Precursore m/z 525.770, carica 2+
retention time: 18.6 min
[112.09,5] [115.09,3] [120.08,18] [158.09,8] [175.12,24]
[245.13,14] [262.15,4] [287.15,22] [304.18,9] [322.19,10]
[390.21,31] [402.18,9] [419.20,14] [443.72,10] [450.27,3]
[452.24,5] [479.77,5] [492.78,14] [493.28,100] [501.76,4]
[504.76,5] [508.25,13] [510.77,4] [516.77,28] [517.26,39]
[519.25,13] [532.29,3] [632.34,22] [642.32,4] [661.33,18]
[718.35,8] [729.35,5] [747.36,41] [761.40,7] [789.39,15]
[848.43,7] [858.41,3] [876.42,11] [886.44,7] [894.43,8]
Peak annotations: {"y_1": 175.12, "y_2": 262.15, "y_4": 390.21, "y_5": 519.25, "y_6": 632.34, "y_7": 747.36, "y_8²⁺": 452.24, "b_2": 304.18, "b_3": 419.20, "b_4": 532.29, "b_5": 661.33, "b_6": 718.35, "b_7": 789.39, "b_8": 876.42, "y_1-NH3": 158.09, "y_2-NH3": 245.13, "y_7-H2O": 729.35, "y_8-NH3": 886.44, "y_8-NH3²⁺": 443.72, "b_2-NH3": 287.15, "b_3-NH3": 402.18, "b_8-H2O": 858.41, "a_7": 761.40, "a_8": 848.43, "p-H2O²⁺": 516.77, "p-NH3²⁺": 517.26, "imm R-NH3": 112.09, "imm F": 120.08}
Rank 1: FRDLEGASR
Estimated confidence: 0.99
Also possible: none
PTMs: none | Chemical formula: C44H71N15O15 | Calculated mass: 1049.5254 Da | Intensity explained: 70% | Cleavages seen: 8 of 8 | Measured neutral mass: 1049.525 Da | Stretches of unproven order: none

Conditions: Sample conditions: run type: standard. Ions fragmented via HCD. No biological sample was used; the peptides were synthesised.